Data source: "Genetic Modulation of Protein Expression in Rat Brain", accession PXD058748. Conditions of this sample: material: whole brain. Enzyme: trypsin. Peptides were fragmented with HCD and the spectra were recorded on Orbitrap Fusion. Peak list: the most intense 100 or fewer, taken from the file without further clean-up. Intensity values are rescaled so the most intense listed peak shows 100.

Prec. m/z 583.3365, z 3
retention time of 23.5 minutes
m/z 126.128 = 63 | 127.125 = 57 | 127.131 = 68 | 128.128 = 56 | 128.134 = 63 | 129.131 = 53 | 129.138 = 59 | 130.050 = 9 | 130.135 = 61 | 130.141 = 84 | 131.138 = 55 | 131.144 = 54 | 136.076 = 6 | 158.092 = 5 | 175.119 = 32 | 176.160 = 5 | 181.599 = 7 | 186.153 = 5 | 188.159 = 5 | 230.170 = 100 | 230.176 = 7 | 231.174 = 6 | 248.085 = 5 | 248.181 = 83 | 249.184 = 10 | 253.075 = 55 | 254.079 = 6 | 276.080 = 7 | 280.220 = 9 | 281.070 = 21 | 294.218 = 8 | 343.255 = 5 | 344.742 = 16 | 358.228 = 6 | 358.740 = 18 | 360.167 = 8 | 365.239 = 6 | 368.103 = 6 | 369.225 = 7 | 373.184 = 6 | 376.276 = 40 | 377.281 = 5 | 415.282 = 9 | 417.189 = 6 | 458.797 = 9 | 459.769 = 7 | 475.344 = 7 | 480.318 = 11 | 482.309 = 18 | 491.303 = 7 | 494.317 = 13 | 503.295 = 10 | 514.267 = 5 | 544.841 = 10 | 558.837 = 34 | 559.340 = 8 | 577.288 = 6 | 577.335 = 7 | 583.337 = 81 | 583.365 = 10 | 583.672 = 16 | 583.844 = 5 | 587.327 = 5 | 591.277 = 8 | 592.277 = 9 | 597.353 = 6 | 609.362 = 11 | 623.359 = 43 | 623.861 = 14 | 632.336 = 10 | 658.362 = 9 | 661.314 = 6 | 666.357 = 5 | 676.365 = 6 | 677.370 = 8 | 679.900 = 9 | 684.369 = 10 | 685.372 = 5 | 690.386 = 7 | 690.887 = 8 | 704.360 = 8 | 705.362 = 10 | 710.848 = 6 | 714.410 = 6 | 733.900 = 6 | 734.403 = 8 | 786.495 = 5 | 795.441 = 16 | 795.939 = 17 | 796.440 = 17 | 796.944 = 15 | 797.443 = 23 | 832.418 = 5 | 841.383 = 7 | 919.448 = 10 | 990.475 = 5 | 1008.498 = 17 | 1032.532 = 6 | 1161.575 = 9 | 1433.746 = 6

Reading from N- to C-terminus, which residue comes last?
The residue is arginine (R).

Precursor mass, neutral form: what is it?
Computed: 1746.988 Da. Method: (m/z − 1.00728) × 3.

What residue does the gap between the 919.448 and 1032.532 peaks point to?
Taking the difference yields 113.084, in agreement with leucine or isoleucine (L/I), residue mass 113.084.

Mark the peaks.
y1 +R: 175.119
y4 +LSQ: 503.295
y5 +E: 632.336
y7 +AE: 832.418
y8 +S: 919.448
y9 +L: 1032.532
y10 +E: 1161.575
b1++ +[+229.1629]-K[+229.1629]: 294.218
b2++ +E: 358.740
b3++ +L: 415.282
b4++ +S: 458.797
b5++ +A: 494.317
b6++ +E: 558.837
b7++ +E: 623.359
b8++ +L: 679.900
y1-NH3: 158.092
y3-NH3: 373.184
b9-H2O++: 714.410
precursor-H2O+++: 577.335
precursor+++: 583.337
whole tag: 230.170
reporter ion: 126.128
reporter ion: 127.125
reporter ion: 127.131
reporter ion: 128.128
reporter ion: 128.134
reporter ion: 129.131
reporter ion: 129.138
reporter ion: 130.135
reporter ion: 130.141
reporter ion: 131.138
reporter ion: 131.144
whole tag M+1: 231.174
b6++ M+1: 559.340
precursor+++ M+1: 583.672
b7++ M+1: 623.861

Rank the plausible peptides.
[+229.1629]-K[+229.1629]ELSAEELSQR, 0.99

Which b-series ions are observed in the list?
b1, b2, b3, b4, b5, b6, b7 and b8.

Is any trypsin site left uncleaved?
1 missed: after K1.